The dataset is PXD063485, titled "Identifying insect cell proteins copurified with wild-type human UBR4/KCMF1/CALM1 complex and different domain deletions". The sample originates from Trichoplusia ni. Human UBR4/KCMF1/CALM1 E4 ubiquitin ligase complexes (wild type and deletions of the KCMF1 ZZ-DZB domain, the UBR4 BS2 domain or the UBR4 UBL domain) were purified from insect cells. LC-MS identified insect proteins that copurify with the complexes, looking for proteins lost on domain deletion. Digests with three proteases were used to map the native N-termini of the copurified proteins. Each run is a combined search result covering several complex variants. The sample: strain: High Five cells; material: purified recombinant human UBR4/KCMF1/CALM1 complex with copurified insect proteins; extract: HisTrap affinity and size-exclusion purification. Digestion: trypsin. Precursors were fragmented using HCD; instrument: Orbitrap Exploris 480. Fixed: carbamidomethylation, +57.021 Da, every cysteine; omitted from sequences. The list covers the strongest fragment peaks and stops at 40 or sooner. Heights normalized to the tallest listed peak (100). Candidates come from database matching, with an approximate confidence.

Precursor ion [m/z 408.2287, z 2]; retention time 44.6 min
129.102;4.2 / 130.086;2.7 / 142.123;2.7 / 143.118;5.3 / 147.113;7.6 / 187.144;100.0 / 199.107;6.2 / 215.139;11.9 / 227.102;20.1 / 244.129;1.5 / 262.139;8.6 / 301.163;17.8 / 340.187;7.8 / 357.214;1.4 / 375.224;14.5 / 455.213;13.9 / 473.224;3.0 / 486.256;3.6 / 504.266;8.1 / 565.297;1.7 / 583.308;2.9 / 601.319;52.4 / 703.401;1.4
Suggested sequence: TLPELDK, 99%
Intensity explained: 95%; Protein: Pre-mRNA-processing factor 39 isoform X1 (LOC113504863, A0A7E5WSK8); Position in protein: 392-398; Organism: Trichoplusia ni; Precursor neutral mass: 814.443 Da; Residues whose order the peaks leave open: T1-L2
Annotation: 129.10: y1-H2O, 130.09: y1-NH3, 147.11: y1, 187.14: a2, 199.11: int. PE-CO, 215.14: b2, 227.10: int. PE, 244.13: y2-H2O, 262.14: y2, 301.16: y5++, 340.19: int. LPE, 357.21: y3-H2O, 375.22: y3, 455.21: int. PELD, 486.26: y4-H2O, 504.27: y4, 583.31: y5-H2O, 601.32: y5